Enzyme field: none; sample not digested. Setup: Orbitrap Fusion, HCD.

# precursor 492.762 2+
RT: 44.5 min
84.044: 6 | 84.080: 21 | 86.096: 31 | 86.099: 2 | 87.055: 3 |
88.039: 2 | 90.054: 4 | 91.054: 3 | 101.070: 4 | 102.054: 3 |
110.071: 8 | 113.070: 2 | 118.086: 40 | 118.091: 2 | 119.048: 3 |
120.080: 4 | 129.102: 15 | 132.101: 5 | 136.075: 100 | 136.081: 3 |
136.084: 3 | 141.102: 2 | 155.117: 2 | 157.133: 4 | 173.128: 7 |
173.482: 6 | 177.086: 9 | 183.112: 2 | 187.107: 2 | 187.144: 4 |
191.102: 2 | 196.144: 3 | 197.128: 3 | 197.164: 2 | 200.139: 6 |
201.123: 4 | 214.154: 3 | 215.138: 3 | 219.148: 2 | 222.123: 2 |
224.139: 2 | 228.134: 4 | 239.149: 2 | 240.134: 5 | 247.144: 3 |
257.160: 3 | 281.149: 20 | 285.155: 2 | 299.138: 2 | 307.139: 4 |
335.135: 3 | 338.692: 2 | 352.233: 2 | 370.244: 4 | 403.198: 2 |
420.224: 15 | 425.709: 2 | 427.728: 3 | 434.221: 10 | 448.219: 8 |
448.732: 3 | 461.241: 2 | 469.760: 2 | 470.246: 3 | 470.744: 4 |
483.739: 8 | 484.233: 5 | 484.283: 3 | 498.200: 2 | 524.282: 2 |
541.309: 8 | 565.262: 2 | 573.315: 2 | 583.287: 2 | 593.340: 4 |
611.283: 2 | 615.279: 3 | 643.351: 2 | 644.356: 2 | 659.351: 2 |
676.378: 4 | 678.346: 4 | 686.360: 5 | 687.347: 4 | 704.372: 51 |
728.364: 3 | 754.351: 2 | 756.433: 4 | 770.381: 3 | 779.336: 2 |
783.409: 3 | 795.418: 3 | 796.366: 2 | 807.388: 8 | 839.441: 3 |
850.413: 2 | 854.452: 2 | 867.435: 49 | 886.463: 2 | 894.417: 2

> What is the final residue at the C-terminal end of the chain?
V, that is, valine.

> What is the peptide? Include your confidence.
  KQLGGGYYV [99%]

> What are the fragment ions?
118.086 -> y1; 281.149 -> y2; 615.279 -> y6; 728.364 -> y7; 257.160 -> b2; 370.244 -> b3; 484.283 -> b5; 541.309 -> b6; 704.372 -> b7; 867.435 -> b8; 434.221 -> b8²⁺; 239.149 -> b2-H2O; 240.134 -> b2-NH3; 352.233 -> b3-H2O; 524.282 -> b6-NH3; 686.360 -> b7-H2O; 687.347 -> b7-NH3; 850.413 -> b8-NH3; 425.709 -> b8-NH3²⁺; 676.378 -> a7; 839.441 -> a8; 228.134 -> internal LGG; 285.155 -> internal LGGG; 335.135 -> internal GGGY; 84.044 -> immonium Q-NH3; 84.080 -> immonium K-NH3; 86.096 -> immonium L/I; 101.070 -> immonium Q; 136.075 -> immonium Y

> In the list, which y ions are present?
y1, y2, y6 and y7.